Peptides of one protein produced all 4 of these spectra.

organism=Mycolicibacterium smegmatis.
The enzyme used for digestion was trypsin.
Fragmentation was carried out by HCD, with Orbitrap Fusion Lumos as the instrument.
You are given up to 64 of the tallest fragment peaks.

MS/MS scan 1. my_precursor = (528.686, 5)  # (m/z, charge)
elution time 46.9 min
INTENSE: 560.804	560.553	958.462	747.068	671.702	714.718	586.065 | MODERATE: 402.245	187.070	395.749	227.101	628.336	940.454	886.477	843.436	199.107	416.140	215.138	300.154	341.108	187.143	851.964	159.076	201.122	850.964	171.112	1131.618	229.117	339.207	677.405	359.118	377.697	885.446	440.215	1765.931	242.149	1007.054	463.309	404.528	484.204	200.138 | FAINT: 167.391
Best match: ADITPELQAHLRYPEDLFKVQR
Chance of being right: 99%
Ions assigned:
402.245,y3
677.405,y5
339.207,y5++
395.749,y6++
1131.618,y9
850.964,y13++
886.477,y14++
1007.054,y16++
671.702,y16+++
714.718,y17+++
747.068,y18+++
187.070,b2
300.154,b3
159.076,a2

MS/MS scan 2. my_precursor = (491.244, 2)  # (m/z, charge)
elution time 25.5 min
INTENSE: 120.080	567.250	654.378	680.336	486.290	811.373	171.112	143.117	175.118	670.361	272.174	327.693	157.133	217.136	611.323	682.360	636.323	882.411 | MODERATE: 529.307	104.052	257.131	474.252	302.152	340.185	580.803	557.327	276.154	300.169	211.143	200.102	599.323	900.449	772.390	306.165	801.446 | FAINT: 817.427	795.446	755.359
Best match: VAMLYNDR
Chance of being right: 99%
Ions assigned:
175.118,y1
567.250,y4
680.336,y5
811.373,y6
882.411,y7
171.112,b2
302.152,b3
143.117,a2
104.052,imm(M)

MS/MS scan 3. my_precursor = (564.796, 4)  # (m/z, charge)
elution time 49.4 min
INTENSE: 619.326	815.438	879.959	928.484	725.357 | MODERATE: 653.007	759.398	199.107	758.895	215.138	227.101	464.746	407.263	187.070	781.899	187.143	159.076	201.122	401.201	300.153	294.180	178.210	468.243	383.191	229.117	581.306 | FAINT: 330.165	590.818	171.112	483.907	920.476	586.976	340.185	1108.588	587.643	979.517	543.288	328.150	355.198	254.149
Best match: ADITPELQAHLRYPEDLFK
Chance of being right: 99%
Ions assigned:
294.180,y2
407.263,y3
590.818,y9++
758.895,y12++
815.438,y13++
879.959,y14++
586.976,y14+++
928.484,y15++
619.326,y15+++
653.007,y16+++
187.070,b2
300.153,b3
401.201,b4
383.191,b4-H2O
159.076,a2
171.112,internal-TP-CO
187.143,internal-IT-CO
199.107,internal-TP
201.122,internal-DI-CO
215.138,internal-IT
227.101,internal-PE
229.117,internal-DI
328.150,internal-TPE
330.165,internal-DIT
340.185,internal-PEL
468.243,internal-PELQ
759.398,y12++ iso1

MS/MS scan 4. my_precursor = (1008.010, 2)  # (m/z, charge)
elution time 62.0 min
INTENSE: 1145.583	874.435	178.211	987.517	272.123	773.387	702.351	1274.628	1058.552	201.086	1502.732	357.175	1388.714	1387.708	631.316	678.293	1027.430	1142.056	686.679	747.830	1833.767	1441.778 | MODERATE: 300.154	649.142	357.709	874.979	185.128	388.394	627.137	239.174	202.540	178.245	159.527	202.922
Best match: AEALQDLESALTAAQEAQR
Chance of being right: 99%
Ions assigned:
631.316,y5
702.351,y6
773.387,y7
874.435,y8
987.517,y9
1058.552,y10
1145.583,y11
1274.628,y12
1387.708,y13
1502.732,y14
201.086,b2
272.123,b3
185.128,internal-AL
357.175,internal-LQD
1388.714,y13 iso1

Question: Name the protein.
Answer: UPF0182 protein MSMEG_1959/MSMEI_1915 (MSMEG_1959, A0QTT7).

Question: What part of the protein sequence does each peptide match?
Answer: ADITPELQAHLRYPEDLFK (688-706), ADITPELQAHLRYPEDLFKVQR (688-709), VAMLYNDR (873-880), AEALQDLESALTAAQEAQR (960-978).

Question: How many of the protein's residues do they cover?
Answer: 5% (49 of 1003 residues).